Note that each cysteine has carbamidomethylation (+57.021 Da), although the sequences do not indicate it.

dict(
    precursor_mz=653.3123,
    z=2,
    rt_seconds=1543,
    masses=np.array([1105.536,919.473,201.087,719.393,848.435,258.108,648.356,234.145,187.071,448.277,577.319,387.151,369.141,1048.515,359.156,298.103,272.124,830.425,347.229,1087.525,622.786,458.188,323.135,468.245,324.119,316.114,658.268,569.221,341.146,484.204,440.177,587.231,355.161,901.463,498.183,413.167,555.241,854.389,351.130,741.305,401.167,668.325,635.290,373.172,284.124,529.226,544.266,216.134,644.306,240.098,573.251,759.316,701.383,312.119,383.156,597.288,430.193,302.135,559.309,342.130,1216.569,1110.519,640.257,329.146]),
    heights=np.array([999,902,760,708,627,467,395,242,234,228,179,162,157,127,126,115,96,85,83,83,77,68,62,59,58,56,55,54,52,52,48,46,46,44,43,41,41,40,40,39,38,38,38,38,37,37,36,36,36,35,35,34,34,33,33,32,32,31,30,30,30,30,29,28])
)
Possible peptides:
* AEGEAEAAETISK (0.99)
Mods: none
Chemical formula: C53H88N14O24
Error: +0.3 ppm
Protein: Prohibitin (CTHT_0063420, G0SEE1)
Protein's organism: Chaetomium thermophilum
Observed mass: 1304.610 Da
Fragment ions:
- 187.071: internal EG
- 201.087: b2
- 216.134: y2-H2O
- 234.145: y2
- 240.098: b3-H2O
- 258.108: b3
- 272.124: internal AEA
- 284.124: internal AET-H2O
- 298.103: internal EGE-H2O
- 302.135: internal AET
- 316.114: internal EGE
- 347.229: y3
- 359.156: a4
- 369.141: b4-H2O
- 373.172: internal AAET
- 387.151: b4
- 401.167: internal EAEA
- 430.193: a5
- 440.177: b5-H2O
- 448.277: y4
- 458.188: b5
- 544.266: y11-H2O++
- 559.309: y5-H2O
- 569.221: b6-H2O
- 577.319: y5
- 587.231: b6
- 640.257: b7-H2O
- 644.306: p-H2O++
- 648.356: y6
- 658.268: b7
- 701.383: y7-H2O
- 719.393: y7
- 830.425: y8-H2O
- 848.435: y8
- 901.463: y9-H2O
- 919.473: y9
- 1048.515: y10
- 1087.525: y11-H2O
- 1105.536: y11
- 1216.569: y12-H2O

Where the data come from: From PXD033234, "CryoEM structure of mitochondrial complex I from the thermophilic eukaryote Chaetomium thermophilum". The sample analysed here came from Thermochaetoides thermophila. The sample: material: purified mitochondrial complex I. Proteolytic enzyme: trypsin. Precursors were fragmented using HCD; instrument: Orbitrap Fusion Lumos.